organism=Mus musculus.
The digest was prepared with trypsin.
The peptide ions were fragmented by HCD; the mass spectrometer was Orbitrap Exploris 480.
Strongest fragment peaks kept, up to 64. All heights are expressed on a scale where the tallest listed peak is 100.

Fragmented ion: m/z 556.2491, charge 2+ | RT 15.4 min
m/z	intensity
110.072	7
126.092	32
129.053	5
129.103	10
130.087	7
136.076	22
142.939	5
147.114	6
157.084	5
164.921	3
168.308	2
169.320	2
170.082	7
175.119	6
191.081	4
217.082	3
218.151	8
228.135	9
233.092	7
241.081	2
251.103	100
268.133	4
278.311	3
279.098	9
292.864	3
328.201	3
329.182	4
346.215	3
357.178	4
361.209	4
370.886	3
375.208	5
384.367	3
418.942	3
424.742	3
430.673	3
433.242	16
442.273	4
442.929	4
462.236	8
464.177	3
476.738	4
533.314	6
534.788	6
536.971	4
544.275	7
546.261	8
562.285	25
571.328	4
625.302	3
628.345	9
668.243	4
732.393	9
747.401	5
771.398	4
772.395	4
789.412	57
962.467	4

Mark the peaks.
y1-H2O+ = 129.103, y1-NH3+ = 130.087, immonium Y = 136.076, y1+ = 147.114, internal ES = 217.082, y2+ = 218.151, a2+ = 251.103, b2+ = 279.098, y3-H2O+ = 328.201, y3-NH3+ = 329.182, y3+ = 346.215, y4+ = 433.242, y5-H2O+ = 544.275, y5+ = 562.285

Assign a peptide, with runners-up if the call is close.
{"DYGK[+86.0004]ESQAK": "99%"}